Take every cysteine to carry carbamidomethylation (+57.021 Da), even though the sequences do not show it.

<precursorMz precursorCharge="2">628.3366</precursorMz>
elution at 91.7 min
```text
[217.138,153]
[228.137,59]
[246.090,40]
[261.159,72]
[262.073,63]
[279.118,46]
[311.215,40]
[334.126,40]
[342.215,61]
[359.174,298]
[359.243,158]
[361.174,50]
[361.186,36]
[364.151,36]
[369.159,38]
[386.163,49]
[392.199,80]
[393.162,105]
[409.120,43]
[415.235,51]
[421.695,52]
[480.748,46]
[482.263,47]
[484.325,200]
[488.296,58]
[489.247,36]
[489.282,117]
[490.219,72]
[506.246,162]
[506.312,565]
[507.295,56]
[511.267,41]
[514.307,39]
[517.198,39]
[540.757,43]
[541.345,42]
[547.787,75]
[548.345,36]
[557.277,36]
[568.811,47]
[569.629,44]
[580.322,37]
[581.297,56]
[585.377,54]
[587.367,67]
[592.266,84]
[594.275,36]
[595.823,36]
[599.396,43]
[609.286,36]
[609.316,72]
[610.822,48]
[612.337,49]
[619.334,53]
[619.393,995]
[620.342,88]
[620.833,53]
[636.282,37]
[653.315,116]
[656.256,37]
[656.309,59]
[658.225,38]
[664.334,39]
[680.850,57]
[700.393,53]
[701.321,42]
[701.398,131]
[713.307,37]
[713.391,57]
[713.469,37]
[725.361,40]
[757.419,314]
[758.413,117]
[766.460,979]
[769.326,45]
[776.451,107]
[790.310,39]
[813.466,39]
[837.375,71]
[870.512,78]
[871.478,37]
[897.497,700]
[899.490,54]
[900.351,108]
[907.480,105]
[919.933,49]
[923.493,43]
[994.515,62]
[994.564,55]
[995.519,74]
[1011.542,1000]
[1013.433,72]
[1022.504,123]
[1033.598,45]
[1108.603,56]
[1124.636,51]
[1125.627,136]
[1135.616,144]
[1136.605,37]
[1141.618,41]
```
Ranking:
* MLNMFLFLAR (confidence 99%)
PTMs: none
Intensity explained: 55%
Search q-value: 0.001
Peaks accounted for:
- 1011.54: y8
- 619.39: y5
- 766.46: y6
- 897.50: y7
- 506.31: y4
- 359.17: b3
- 506.25: int LNMF
- 359.24: y3
- 217.14: a2
- 489.28: y4-NH3
- 393.16: int NMF
- 392.20: int MFL
- 995.52: y8-NH3 13C
- 261.16: int FL
- 490.22: b4
- 994.52: y8-NH3
- 342.22: y3-NH3
- 488.30: y4-H2O
- 619.33: parent-H2O²⁺
- 1124.64: y9
- 279.12: int MF
- 246.09: int NM

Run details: Derived from Adineta vaga. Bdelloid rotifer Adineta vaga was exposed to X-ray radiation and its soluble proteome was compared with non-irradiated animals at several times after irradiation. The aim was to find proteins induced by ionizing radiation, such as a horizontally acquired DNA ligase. Sample details: material: whole animal soluble protein extract. Peptides were produced with trypsin as the protease. Instrument of acquisition: timsTOF Pro.